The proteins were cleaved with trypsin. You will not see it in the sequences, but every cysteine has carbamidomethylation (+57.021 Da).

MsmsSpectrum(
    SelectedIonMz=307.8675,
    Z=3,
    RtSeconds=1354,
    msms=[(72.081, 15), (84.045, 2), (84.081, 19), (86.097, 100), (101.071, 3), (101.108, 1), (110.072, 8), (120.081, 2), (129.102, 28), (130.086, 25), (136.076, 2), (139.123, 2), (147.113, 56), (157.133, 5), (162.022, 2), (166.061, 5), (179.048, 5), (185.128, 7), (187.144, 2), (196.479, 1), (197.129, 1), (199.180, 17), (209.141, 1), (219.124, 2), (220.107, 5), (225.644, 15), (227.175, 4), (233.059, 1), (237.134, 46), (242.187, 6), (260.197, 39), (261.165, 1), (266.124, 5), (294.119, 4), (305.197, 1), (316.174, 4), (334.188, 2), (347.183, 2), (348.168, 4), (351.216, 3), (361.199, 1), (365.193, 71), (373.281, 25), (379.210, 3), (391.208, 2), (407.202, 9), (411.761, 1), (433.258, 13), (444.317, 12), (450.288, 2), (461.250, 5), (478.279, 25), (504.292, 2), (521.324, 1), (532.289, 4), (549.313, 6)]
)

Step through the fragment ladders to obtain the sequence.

The precursor at m/z 307.8675, charge 3+, has a neutral mass of 920.581 Da.

y fragments, read from the C-terminus, starting with one water and one proton (19.018):
y1 147.113: +128.095 = K
y2 260.197: +113.084 = L/I
y3 373.281: +113.084 = L/I
y4 444.317: +71.036 = A
The gap from the last y ion to the whole peptide (MH+) is 477.27, which corresponds to residues not identified by this step

b series, read from the N-terminus, beginning at a proton (1.007):
b2 237.134: +236.127 = a gap that fits H + V (order open)
b3 365.193: +128.059 = Q
b4 478.279: +113.086 = L/I
b5 549.313: +71.034 = A
Spacing between the final b ion and MH+ minus water: 354.26 = residues not identified by this step

Sequence with mass gaps: [236.127]QLALLK. I and L are not distinguished.

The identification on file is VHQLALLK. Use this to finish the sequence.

VH accounts for the 236.127 gap (calc. 236.127).
Its calculated mass is 920.581 Da, and the precursor gives 920.581.

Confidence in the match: near certain
What each peak is:
ion	m/z
imm. L/I	86.097
b3	365.193
y1	147.113
b2	237.134
y2	260.197
y1-H2O	129.102
b4	478.279
y3	373.281
y1-NH3	130.086
imm. K-NH3	84.081
internal LL-CO	199.180
imm. V	72.081
y4	444.317
imm. H	110.072
internal LA	185.128
y2-H2O	242.187
b5	549.313
internal HQ	266.124
internal LA-CO	157.133
b4-NH3	461.250
internal LL	227.175
b5-NH3	532.289
b3-NH3	348.168
internal HQL	379.210
imm. Q	101.071
b3-H2O	347.183
b2-H2O	219.124
imm. Q-NH3	84.045
y3²⁺	187.144
a2	209.141
imm. K	101.108
y7²⁺	411.761